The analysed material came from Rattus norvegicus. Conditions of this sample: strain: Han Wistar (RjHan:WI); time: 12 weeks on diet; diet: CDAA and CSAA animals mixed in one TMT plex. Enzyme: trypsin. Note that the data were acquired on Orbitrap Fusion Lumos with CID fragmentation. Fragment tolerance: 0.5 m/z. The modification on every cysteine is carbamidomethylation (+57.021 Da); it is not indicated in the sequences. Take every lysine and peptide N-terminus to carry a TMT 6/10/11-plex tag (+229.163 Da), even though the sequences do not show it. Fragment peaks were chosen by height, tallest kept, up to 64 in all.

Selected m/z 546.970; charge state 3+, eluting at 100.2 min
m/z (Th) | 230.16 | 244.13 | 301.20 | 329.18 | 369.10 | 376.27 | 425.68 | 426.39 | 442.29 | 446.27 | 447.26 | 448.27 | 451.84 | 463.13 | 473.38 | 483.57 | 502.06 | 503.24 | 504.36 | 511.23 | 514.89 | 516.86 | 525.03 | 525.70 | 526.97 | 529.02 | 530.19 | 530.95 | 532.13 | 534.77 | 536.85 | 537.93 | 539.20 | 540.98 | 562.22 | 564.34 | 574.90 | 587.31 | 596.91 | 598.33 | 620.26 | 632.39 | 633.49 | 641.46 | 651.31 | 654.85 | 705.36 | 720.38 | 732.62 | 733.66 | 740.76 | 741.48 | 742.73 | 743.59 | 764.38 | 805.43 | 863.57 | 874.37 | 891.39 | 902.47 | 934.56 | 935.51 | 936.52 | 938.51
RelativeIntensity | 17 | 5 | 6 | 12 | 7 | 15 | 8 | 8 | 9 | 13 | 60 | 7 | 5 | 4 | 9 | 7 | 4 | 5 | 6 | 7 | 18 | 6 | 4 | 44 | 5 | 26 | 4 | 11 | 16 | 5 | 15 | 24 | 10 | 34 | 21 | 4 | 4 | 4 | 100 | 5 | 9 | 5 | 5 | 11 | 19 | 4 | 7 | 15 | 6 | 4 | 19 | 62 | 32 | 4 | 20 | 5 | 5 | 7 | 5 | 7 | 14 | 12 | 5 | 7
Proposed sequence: TRYSPGWDAK
How sure: 0.99
Modified residues: only the fixed ones
Formula: C69[13C]8H117N17[15N]2O20
Share of listed intensity explained: 35%
Backbone bonds with an ion: 7 of 9
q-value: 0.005
Precursor neutral mass: 1637.888 Da
Order not shown by the fragments: R2-S4
Identified fragments:
- y1, 376.27
- b6(2+), 446.27
- y2, 447.26
- y2 13C, 448.27
- y6(2+), 451.84
- b7(2+), 539.20
- p-18(3+), 540.98
- y3, 562.22
- b8(2+), 596.91
- y9(2+), 654.85
- b4-17, 720.38
- y5, 805.43
- b6, 891.39
- y6, 902.47